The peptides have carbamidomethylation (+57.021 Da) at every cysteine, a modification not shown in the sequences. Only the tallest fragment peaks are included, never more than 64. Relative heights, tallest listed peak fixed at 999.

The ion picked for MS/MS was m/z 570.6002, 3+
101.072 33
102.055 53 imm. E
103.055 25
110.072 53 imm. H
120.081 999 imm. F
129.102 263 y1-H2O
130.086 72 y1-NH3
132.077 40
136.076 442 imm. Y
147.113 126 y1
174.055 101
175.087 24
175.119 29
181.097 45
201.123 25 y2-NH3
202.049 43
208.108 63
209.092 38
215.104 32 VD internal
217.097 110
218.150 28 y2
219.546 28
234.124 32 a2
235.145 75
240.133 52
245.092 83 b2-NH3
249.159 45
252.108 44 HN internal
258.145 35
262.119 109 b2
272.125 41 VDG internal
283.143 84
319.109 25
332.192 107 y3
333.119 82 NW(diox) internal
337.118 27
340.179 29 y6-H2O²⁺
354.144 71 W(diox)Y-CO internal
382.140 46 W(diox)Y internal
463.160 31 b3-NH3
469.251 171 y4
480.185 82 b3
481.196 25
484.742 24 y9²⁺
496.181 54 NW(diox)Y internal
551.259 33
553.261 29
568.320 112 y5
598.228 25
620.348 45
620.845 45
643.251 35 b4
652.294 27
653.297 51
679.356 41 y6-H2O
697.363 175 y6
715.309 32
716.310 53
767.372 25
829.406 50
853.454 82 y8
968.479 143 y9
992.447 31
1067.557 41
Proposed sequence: FNW(diox)YVDGVEVHNAK
Probability correct: 90%
PTMs: dioxidation on W3
Molecular formula: C78H108N20O24
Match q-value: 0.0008
Neutral mass: 1708.779 Da
Residues the ladder does not order: F1-N2, G7-V8

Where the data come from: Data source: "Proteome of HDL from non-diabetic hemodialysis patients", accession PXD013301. The material is from Homo sapiens. The study characterises the protein composition of HDL particles isolated from plasma of non-diabetic hemodialysis patients and compares it with HDL from healthy potential kidney donors. Label-free quantification identifies HDL proteins that are more or less abundant in hemodialysis patients. The proteins underwent trypsin digestion. Instrument for these spectra: Q Exactive.